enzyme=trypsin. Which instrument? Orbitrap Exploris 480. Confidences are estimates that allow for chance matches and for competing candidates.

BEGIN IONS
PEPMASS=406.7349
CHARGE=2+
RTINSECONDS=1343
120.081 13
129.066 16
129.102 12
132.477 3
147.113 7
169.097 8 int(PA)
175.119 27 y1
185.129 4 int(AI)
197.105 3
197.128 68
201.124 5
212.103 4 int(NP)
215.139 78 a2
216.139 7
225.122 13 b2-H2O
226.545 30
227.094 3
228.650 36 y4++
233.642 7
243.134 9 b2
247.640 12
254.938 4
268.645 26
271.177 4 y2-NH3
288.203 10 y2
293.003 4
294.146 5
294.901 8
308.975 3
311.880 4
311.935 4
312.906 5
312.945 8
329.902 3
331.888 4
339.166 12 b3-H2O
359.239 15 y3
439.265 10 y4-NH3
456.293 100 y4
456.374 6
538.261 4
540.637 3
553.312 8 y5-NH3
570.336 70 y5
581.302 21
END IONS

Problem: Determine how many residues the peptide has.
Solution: The peptide is 7 residues long.

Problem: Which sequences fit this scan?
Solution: EINPAIR, probability 90%; alternatively ELNPAIR, probability 5%

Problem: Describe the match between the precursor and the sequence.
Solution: Theoretical m/z 406.7349; mass error +0.1 ppm.

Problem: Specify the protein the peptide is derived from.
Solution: Septin (DAEQUDRAFT_659556, A0A165UM28, Daedalea quercina), residues 351 to 357 (not unique: other genes encoding it, 2).

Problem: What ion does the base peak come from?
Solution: m/z: 456.293 | Ion: y4 | Description: the last 4 residues (PAIR), charge 1+